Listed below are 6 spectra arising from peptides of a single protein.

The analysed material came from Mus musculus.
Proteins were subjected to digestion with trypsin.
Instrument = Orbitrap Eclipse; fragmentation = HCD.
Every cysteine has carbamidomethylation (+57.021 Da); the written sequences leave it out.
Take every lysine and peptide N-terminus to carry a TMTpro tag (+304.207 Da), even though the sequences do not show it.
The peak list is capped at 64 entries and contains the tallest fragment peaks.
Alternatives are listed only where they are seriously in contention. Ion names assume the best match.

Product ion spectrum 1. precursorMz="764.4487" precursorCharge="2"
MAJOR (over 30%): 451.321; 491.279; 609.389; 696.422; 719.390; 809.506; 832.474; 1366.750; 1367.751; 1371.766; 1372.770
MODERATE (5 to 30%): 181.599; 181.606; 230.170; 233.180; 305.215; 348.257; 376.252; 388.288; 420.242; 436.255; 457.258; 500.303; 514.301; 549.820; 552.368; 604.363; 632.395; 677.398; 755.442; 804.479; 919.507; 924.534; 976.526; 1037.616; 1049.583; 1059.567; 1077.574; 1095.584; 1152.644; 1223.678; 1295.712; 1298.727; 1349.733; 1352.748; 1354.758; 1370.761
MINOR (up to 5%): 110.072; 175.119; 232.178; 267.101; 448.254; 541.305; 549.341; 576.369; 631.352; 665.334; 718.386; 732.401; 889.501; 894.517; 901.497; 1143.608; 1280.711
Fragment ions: 305.22 intact tag, 348.26 a1, 376.25 b1, 451.32 y1, 491.28 b2, 552.37 y2, 576.37 a3, 604.36 b3, 609.39 y3, 696.42 y4, 719.39 b4, 755.44 parent-H2O²⁺, 804.48 a5, 809.51 y5, 832.47 b5, 901.50 b6-H2O, 919.51 b6, 924.53 y6, 976.53 b7, 1037.62 y7, 1049.58 a8, 1059.57 b8-H2O, 1077.57 b8, 1152.64 y8
Top hit: ADLDISGTK
ID confidence: 99%

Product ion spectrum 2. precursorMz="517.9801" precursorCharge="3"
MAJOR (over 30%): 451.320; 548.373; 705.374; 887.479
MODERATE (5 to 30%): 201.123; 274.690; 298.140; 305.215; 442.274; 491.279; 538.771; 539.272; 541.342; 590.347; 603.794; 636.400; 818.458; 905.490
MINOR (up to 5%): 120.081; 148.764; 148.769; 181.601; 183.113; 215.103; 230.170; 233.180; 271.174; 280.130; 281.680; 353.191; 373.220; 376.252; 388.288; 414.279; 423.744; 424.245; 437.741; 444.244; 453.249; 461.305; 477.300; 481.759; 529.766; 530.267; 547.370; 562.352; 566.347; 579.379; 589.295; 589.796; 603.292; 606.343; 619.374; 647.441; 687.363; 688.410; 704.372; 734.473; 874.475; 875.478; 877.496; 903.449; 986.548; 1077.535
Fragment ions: 183.11 IS-H2O internal, 201.12 IS internal, 215.10 DV internal, 274.69 y2²⁺, 305.22 intact tag, 376.25 b1, 451.32 y1, 491.28 b2, 548.37 y2, 562.35 a3, 590.35 b3, 647.44 y3, 687.36 b4-H2O, 705.37 b4, 734.47 y4, 818.46 b5, 877.50 a6, 887.48 b6-H2O, 905.49 b6, 986.55 b7-H2O
Top hit: ADVDISVPK
ID confidence: 99%

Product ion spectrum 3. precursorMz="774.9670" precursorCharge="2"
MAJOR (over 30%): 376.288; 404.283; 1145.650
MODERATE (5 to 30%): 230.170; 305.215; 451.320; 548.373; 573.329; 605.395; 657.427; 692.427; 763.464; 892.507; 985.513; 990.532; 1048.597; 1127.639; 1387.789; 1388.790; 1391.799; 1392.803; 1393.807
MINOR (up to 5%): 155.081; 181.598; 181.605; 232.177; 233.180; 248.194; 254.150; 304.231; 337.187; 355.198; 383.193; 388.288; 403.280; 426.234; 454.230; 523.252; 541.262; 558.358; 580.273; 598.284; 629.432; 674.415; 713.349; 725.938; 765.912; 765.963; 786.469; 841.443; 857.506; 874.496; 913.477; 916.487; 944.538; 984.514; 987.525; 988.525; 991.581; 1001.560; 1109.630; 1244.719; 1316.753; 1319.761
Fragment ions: 155.08 PG internal, 254.15 PGV internal, 305.22 intact tag, 376.29 a1, 383.19 PGVE internal, 404.28 b1, 451.32 y1, 454.23 PGVEA internal, 541.26 PGVEAS internal, 548.37 y2, 558.36 b3, 573.33 y9²⁺, 605.40 y3, 629.43 a4, 657.43 b4, 674.42 y4-H2O, 692.43 y4, 763.46 y5, 765.96 parent-H2O²⁺, 786.47 b5, 857.51 b6, 874.50 y6-H2O, 892.51 y6, 944.54 b7, 991.58 y7, 1001.56 b8, 1048.60 y8, 1127.64 y9-H2O, 1145.65 y9
Top hit: VPGVEASGPK
ID confidence: 99%

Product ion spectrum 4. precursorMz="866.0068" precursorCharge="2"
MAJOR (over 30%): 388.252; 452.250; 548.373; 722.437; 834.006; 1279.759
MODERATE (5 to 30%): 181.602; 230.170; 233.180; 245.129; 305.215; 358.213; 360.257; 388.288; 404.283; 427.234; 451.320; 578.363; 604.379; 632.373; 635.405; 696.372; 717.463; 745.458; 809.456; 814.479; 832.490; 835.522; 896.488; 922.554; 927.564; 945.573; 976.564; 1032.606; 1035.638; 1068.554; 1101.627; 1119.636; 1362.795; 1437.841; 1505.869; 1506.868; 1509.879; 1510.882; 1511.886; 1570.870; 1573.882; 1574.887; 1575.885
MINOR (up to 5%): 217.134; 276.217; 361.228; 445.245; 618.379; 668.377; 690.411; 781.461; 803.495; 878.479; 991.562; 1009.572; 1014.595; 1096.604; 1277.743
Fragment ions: 217.13 PF-CO internal, 245.13 PF internal, 305.22 intact tag, 358.21 PFL internal, 445.25 PFLS internal, 451.32 y1, 452.25 b1, 548.37 y2, 618.38 y3-NH3, 632.37 b3-CH4SO, 635.41 y3, 668.38 a3, 696.37 b3, 722.44 y4, 745.46 b4-CH4SO, 781.46 a4, 809.46 b4, 832.49 b5-CH4SO, 834.01 parent-CH4SO²⁺, 835.52 y5, 878.48 b5-H2O, 896.49 b5, 922.55 y6, 945.57 b6-CH4SO, 991.56 b6-H2O, 1009.57 b6, 1032.61 b7-CH4SO, 1035.64 y7, 1096.60 b7, 1119.64 b8-CH4SO, 1279.76 y9
Top hit: M[Oxidation]PFLSISSPK
ID confidence: 99%

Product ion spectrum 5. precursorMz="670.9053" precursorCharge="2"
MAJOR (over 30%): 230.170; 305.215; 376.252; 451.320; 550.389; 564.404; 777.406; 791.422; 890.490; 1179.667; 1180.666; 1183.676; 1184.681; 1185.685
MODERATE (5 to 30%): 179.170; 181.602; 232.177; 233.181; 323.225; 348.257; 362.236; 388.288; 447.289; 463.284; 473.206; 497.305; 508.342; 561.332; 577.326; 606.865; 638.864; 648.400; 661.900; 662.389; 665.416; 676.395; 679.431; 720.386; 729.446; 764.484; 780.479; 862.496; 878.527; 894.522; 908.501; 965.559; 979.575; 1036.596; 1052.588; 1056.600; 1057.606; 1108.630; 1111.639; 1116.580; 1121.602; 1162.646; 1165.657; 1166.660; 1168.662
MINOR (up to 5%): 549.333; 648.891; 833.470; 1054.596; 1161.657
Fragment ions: 305.22 intact tag, 362.24 b1, 451.32 y1, 463.28 b2, 549.33 a3, 550.39 y2, 577.33 b3, 648.40 a4, 661.90 parent-H2O²⁺, 662.39 parent-NH3²⁺, 665.42 y3, 676.40 b4, 764.48 y4, 791.42 b5, 862.50 a6, 878.53 y5, 890.49 b6, 979.58 y6
Top hit: GTNVDVK
ID confidence: 98%

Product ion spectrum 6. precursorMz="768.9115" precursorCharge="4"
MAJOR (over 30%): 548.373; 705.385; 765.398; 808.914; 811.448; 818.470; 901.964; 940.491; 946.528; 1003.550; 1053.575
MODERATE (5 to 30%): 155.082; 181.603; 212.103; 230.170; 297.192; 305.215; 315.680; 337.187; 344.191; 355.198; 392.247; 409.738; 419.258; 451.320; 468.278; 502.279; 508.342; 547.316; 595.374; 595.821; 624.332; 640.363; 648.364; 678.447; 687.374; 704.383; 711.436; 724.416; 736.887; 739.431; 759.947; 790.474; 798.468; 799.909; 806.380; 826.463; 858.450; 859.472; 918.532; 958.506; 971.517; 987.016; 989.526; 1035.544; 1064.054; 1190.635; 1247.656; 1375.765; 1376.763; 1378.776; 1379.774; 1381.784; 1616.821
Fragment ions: 155.08 GP internal, 212.10 GPG internal, 305.22 intact tag, 355.20 PGLS internal, 419.26 b2, 451.32 y1, 508.34 y2, 547.32 b3, 595.37 y3, 595.82 y8²⁺, 624.33 y9²⁺, 648.36 b4, 687.37 b5-H2O, 705.39 b5, 724.42 y4, 736.89 y11²⁺, 765.40 y12²⁺, 790.47 a6, 799.91 y13-H2O²⁺, 808.91 y13²⁺, 811.45 y5, 818.47 b6, 858.45 y14²⁺, 901.96 y15²⁺, 918.53 a7, 940.49 y6, 946.53 b7, 958.51 y16²⁺, 987.02 y17²⁺, 1003.55 b8, 1035.54 y18²⁺, 1053.58 y7, 1064.05 y19²⁺, 1190.64 y8, 1247.66 y9, 1616.82 y13
Top hit: GGQTGLQGPGLSVSGPQGHLESESGK
ID confidence: 99%

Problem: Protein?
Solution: AHNAK nucleoprotein (Ahnak, E9Q616).